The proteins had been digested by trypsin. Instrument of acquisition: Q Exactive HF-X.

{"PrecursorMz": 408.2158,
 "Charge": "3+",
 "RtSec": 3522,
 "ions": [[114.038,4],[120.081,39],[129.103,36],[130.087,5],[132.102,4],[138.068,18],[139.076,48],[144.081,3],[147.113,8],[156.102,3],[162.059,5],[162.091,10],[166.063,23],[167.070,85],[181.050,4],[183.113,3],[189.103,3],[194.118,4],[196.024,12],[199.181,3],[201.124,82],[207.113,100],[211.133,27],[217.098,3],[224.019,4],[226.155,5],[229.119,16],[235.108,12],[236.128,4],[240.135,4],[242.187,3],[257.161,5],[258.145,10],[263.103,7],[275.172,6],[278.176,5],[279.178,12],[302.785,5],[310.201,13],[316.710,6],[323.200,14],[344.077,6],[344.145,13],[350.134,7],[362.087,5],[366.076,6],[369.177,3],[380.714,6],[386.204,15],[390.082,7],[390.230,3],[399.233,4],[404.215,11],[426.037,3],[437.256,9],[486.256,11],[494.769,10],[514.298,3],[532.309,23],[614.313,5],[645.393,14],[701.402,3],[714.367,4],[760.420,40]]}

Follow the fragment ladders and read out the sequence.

The 3+ precursor ion, m/z 408.2158, has neutral mass 1221.626 Da.

Starting from water plus a proton (19.018), the y series reads from the C-terminus:
y1 147.113: +128.095 = K
y2 275.172: +128.059 = Q
y3 404.215: +129.043 = E
y4 532.309: +128.094 = K
y5 645.393: +113.084 = L/I
y6 760.420: +115.027 = D
Remaining mass between the last y ion and MH+: 462.21 = unidentified residues

From a start of one proton (1.007), the b ions read from the N-terminal end:
b2 235.108: +234.101 = maybe A + Y, or F + S, or H + P; order not shown
b3 350.134: +115.026 = D

The complement of y 760.420 lies 113.09 from b 350.134: L/I

Result: [gap 234.101]DLDLKEQK, incomplete where a mass is shown. L is written for L/I.

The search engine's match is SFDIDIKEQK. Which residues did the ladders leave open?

SF weighs 234.100, for the gap of 234.101.
The peptide's calculated mass is 1221.624 Da.

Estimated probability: 99%
Explained peaks: y1 = 147.113 | y2 = 275.172 | y3 = 404.215 | y4 = 532.309 | y5 = 645.393 | y5^2 = 323.200 | y6 = 760.420 | y6^2 = 380.714 | y7^2 = 437.256 | y8^2 = 494.769 | b2 = 235.108 | b3 = 350.134 | y1-18 = 129.103 | y1-17 = 130.087 | y2-18 = 257.161 | y2-17 = 258.145 | y3-18 = 386.204 | y4-18 = 514.298 | y8-17^2 = 486.256 | b2-18 = 217.098 | a2 = 207.113 | int. DID = 344.145 | F immonium = 120.081